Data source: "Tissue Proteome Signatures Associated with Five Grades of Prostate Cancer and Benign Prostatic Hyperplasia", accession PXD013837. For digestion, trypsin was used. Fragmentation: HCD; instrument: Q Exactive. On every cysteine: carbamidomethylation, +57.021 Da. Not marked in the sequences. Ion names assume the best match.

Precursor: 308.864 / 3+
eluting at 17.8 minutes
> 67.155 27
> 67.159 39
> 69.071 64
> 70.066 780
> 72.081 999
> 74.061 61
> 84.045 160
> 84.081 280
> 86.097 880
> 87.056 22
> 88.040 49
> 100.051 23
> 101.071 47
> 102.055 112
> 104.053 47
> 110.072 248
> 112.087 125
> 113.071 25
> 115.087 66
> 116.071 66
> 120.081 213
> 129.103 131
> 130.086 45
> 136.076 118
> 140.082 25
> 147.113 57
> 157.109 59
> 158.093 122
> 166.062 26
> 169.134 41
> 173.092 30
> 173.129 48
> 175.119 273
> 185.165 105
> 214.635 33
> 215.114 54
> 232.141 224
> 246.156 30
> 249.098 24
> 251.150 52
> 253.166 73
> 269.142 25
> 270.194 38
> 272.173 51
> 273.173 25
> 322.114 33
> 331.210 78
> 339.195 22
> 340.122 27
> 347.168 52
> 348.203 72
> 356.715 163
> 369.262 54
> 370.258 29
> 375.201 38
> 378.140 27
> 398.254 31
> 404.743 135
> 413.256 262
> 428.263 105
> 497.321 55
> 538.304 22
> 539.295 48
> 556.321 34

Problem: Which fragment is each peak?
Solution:
175.119 y1
232.141 y2
331.210 y3
428.263 y4
214.635 y4++
556.321 y5
356.715 y6++
413.256 y7++
369.262 b3
497.321 b4
157.109 y1-H2O
158.093 y1-NH3
215.114 y2-NH3
539.295 y5-NH3
348.203 y6-NH3++
404.743 y7-NH3++
185.165 a2
270.194 int. IR
398.254 int. IRQ
70.066 P immonium
72.081 V immonium
84.045 Q-NH3 immonium
86.097 L/I immonium
101.071 Q immonium
112.087 R-NH3 immonium

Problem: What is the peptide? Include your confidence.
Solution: {"VIRQPVGR": "secure, 99%"}